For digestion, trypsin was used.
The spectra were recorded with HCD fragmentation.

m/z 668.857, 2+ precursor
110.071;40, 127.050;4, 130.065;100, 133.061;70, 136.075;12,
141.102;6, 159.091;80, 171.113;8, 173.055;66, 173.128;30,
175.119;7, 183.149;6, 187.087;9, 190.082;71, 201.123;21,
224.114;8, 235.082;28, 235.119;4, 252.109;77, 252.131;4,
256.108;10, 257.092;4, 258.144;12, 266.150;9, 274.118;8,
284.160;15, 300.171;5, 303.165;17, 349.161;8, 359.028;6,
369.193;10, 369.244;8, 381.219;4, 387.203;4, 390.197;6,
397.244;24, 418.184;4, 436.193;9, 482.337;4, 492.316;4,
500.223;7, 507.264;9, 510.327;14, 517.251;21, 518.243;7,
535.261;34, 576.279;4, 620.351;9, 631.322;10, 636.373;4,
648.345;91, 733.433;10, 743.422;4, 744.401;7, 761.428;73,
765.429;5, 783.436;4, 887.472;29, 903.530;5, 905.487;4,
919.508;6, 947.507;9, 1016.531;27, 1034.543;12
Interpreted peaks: 133.061: y1 +N, 190.082: y2 +G, 303.165: y3 +L, 390.197: y4 +S, 576.279: y5 +W, 252.109: b2 +NH, 349.161: b3 +P, 436.193: b4 +S, 535.261: b5 +V, 648.345: b6 +I, 761.428: b7 +I, 381.219: b7^2, 947.507: b8 +W, 1034.543: b9 +S, 173.055: y2-NH3, 235.082: b2-NH3, 418.184: b4-H2O, 517.251: b5-H2O, 631.322: b6-NH3, 743.422: b7-H2O, 744.401: b7-NH3, 1016.531: b9-H2O, 224.114: a2, 507.264: a5, 620.351: a6, 733.433: a7, 919.508: a8, 171.113: int LG, 173.128: int SL-CO, 201.123: int SL, 235.119: int HP, 256.108: int WS-H2O, 258.144: int SLG, 266.150: int PSV-H2O, 274.118: int WS, 284.160: int PSV, 300.171: int IW, 369.193: int IWS-H2O, 387.203: int IWS, 397.244: int PSVI, 510.327: int PSVII, 110.071: H immonium, 159.091: W immonium
Peptide call: NHPSVIIWSLGN
Match confidence: confident, 99%
Modifications: none | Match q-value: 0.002 | Cleavage: one end was not made by the enzyme